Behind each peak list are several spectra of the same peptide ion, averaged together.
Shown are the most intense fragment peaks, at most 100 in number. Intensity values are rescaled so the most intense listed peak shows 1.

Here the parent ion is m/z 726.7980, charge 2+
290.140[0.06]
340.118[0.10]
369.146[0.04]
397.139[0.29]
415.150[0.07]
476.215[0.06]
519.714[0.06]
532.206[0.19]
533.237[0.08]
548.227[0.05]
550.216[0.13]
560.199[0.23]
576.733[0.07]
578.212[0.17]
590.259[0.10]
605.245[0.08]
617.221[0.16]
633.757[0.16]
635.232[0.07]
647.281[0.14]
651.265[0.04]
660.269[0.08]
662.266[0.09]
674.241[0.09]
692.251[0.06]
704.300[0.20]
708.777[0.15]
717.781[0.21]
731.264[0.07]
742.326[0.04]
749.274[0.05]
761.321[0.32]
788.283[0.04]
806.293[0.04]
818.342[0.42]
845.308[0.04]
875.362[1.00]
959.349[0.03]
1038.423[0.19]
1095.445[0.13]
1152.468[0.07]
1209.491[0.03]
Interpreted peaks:
y2 +RD 290.140
y3 +W 476.215
y4 +G 533.237
y5 +G 590.259
y6 +G 647.281
y7 +G 704.300
y8 +G 761.321
y9 +G 818.342
y10 +G 875.362
y11 +Y 1038.423
y11^2 519.714
y12 +G 1095.445
y12^2 548.227
y13 +G 1152.468
y13^2 576.733
y14 +G 1209.491
y14^2 605.245
y15^2 +G 633.757
y16^2 +G 662.266
b6 415.150
b7 +Y 578.212
b8 +G 635.232
b9 +G 692.251
b10 +G 749.274
b11 +G 806.293
b16^2 660.269
b5-18 340.118
b6-18 397.139
b7-18 560.199
b8-18 617.221
b9-18 674.241
b10-18 731.264
b11-18 788.283
b12-18 845.308
b14-18 959.349
b16-18^2 651.265
a7 550.216
parent-18^2 717.781
Possible identities:
1) EGGGGGYGGGGGGGWRD | secure, 99%
Elemental formula: C59H81N21O23
Share of listed intensity explained: 93%
Backbone bonds with an ion: 16 of 16
Stretches of unproven order: none

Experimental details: The sample was prepared from Zea mays. The spectra were recorded with CID fragmentation.